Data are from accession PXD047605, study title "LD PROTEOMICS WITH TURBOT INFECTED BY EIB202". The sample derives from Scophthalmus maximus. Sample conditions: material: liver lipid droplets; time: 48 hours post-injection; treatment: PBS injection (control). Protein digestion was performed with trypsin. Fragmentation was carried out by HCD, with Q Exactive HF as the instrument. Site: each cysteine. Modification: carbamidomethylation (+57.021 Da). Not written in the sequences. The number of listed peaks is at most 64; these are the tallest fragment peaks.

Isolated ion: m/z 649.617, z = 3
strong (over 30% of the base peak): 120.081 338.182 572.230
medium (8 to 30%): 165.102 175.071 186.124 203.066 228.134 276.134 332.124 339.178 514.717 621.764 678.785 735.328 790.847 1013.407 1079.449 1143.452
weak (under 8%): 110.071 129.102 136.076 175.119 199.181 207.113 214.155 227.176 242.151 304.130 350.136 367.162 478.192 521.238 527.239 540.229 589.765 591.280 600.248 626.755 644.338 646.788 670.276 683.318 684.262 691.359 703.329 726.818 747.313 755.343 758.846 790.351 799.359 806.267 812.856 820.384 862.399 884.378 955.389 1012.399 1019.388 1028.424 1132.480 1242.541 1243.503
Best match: DSFQLNVN[Deamidated]GSHFM[Oxidation]DYR
Match probability: 0.99
Modifications: deamidation on N8 and oxidation on M13; Calculated mass: 1945.8265 Da; Explained intensity: 76%; Bond coverage: 12 of 15; Observed mass: 1945.829 Da
Explained peaks: 175.119 [y(1)], 338.182 [y(2)], 600.248 [y(4)], 747.313 [y(5)], 884.378 [y(6)], 1028.424 [y(8)], 514.717 [y(8) 2+], 1143.452 [y(9)], 572.230 [y(9) 2+], 621.764 [y(10) 2+], 678.785 [y(11) 2+], 735.328 [y(12) 2+], 799.359 [y(13) 2+], 203.066 [b(2)], 350.136 [b(3)], 478.192 [b(4)], 591.280 [b(5)], 683.318 [y(5)-CH4SO], 1079.449 [y(9)-CH4SO], 540.229 [y(9)-CH4SO 2+], 589.765 [y(10)-CH4SO 2+], 646.788 [y(11)-CH4SO 2+], 670.276 [y(11)-NH3 2+], 703.329 [y(12)-CH4SO 2+], 726.818 [y(12)-NH3 2+], 790.351 [y(13)-H2O 2+], 790.847 [y(13)-NH3 2+], 332.124 [b(3)-H2O], 175.071 [a(2)], 214.155 [internal QL-CO], 228.134 [internal LN], 242.151 [internal QL], 276.134 [internal FQ], 110.071 [imm(H)], 120.081 [imm(F)], 136.076 [imm(Y)]